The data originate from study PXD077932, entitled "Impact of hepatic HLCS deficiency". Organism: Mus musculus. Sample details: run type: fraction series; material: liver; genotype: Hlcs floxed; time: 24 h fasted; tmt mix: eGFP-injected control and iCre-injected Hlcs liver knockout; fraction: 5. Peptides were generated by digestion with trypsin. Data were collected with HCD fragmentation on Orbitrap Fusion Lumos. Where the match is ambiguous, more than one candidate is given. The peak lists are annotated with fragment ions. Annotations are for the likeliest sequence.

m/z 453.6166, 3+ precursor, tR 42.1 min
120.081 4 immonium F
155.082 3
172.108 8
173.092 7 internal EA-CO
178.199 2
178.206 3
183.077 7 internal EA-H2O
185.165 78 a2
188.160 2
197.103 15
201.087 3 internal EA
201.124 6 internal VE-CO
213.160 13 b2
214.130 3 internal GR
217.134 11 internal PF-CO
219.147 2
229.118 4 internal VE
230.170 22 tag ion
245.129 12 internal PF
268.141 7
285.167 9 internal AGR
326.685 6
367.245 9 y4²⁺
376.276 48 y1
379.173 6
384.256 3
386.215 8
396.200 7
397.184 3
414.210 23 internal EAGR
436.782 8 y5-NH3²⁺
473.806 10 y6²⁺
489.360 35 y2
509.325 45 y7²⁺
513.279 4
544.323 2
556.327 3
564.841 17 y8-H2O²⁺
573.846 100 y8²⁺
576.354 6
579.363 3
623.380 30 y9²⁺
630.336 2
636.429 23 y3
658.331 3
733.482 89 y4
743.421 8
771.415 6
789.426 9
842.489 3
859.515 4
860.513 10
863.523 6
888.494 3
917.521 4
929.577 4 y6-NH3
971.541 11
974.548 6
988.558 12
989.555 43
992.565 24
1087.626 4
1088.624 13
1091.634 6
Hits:
1. LVEAGRPFIK[TMT6plex], probability 99%
Mods: a TMT 6/10/11-plex tag on K10
Elemental formula: C61[13C]4H108N15[15N]O15
Calculated monoisotopic mass: 1357.8285 Da
Error: -0.4 ppm
Intensity explained: 69%
Cleavages seen: 8 of 9
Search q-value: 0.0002
From protein: Short/branched chain specific acyl-CoA dehydrogenase, mitochondrial (Acadsb, Q9DBL1)
Precursor neutral mass: 1357.828 Da